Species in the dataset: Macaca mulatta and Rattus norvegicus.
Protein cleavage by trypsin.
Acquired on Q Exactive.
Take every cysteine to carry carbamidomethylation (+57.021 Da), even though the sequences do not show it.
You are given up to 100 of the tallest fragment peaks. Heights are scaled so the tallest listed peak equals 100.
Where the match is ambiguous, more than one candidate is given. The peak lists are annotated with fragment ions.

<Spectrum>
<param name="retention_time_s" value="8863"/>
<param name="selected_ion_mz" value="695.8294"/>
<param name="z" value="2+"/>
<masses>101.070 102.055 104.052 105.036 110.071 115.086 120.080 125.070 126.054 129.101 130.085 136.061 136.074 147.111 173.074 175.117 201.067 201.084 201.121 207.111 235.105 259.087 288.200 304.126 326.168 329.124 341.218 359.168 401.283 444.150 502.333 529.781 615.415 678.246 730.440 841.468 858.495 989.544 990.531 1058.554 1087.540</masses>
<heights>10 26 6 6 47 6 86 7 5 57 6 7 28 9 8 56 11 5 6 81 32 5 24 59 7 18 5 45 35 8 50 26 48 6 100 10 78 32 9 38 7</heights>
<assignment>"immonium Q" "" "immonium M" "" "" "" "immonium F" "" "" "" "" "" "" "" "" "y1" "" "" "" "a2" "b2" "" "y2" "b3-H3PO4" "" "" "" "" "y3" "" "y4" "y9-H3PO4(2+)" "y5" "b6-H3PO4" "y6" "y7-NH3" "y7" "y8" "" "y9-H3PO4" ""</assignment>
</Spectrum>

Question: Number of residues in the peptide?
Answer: Number of residues: 11.

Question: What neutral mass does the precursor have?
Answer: The m/z less the proton mass (1.00728), all multiplied by 2, is 1389.644 Da.

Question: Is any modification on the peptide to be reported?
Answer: Yes, this peptide carries phosphorylation on S3.

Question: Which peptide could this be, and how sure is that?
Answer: SFS[Phospho]MQDLTLIR
Estimated confidence: 0.90

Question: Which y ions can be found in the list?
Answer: y1, y2, y3, y4, y5, y6, y7 and y8.

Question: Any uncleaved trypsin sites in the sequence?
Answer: No site was missed.